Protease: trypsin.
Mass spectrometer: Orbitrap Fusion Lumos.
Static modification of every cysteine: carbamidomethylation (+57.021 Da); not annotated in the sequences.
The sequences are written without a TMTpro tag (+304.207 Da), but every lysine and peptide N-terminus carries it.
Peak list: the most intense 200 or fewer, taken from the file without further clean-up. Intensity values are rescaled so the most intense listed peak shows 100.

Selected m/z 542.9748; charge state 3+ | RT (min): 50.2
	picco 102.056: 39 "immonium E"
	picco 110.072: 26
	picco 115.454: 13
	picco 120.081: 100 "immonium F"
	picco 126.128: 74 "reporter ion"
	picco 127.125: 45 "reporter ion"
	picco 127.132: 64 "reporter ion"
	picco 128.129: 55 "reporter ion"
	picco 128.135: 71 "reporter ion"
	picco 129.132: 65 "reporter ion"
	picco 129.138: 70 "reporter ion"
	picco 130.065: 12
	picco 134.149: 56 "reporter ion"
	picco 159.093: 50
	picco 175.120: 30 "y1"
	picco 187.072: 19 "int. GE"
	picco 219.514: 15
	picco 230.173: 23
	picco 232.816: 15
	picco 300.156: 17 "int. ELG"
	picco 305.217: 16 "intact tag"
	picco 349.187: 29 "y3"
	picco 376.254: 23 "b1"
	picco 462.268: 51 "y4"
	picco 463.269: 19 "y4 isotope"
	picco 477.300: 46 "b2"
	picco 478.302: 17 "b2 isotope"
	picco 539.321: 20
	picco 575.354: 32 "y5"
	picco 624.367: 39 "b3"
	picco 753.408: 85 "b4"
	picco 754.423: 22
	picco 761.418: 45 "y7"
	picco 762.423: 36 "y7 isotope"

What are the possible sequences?
  ATFELGEIISSR [99%]